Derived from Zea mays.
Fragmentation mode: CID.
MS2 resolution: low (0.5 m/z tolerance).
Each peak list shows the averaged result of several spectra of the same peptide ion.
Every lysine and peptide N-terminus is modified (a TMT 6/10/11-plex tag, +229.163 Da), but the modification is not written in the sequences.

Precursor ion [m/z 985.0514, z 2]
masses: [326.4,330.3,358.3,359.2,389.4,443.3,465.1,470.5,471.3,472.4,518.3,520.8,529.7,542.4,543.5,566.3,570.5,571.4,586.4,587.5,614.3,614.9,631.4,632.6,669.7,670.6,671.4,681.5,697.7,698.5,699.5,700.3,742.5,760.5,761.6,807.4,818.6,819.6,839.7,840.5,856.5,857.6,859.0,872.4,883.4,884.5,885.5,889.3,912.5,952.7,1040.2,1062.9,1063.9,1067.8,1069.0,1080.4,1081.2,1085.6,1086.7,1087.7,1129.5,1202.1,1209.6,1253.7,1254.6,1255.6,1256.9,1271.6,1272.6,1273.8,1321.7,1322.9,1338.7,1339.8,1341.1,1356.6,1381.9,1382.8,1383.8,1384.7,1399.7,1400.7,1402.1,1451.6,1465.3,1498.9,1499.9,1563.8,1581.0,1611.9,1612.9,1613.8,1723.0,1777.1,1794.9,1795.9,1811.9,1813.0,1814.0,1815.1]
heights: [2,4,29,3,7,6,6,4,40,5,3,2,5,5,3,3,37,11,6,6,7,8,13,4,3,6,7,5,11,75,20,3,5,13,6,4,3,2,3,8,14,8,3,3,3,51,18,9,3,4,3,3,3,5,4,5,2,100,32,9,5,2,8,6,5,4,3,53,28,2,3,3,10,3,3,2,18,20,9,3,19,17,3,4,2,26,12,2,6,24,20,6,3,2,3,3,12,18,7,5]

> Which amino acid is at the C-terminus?
R = arginine.

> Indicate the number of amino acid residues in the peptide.
14 residues long.

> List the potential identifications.
QLVQWPVEEIETLR
ID confidence: 0.99
Competing matches: none found

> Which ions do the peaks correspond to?
y9 (1085.6); b4 (698.5); y10 (1271.6); b5 (884.5); b2 (471.3); b3 (570.5); y9 M+1 (1086.7); b1 (358.3); y10 M+1 (1272.6); y12 (1498.9); y13 (1611.9); b4 M+1 (699.5); y13 M+1 (1612.9); y11-NH3 (1382.8); y11 (1399.7); b5 M+1 (885.5); y11 M+1 (1400.7); a5 (856.5); y5 (631.4); y6 (760.5); y12 M+1 (1499.9); b3 M+1 (571.4); b9 (1338.7); y11-NH3 M+1 (1383.8); y7 (889.3); b8 (1209.6); y3 (389.4); a4 (670.6); b11 (1581.0); y10-H2O (1253.7); a2 (443.3); y6 M+1 (761.6); y6-H2O (742.5); a3 (542.4); b2 M+1 (472.4); b4-NH3 (681.5); a1 (330.3); y5 M+1 (632.6); y4 (518.3); b13 (1794.9); b1 M+1 (359.2); b9-NH3 (1321.7); b13 M+1 (1795.9); y7-NH3 (872.4); b9 M+1 (1339.8); b13-H2O (1777.1); b11-NH3 (1563.8)

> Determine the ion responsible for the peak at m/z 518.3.
The ion y4 accounts for m/z 518.3: the last 4 residues (ETLR), charge 1+.

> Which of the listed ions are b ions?
b1, b2, b3, b4, b5, b8, b9, b11 and b13.

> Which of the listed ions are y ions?
y3, y4, y5, y6, y7, y9, y10, y11, y12 and y13.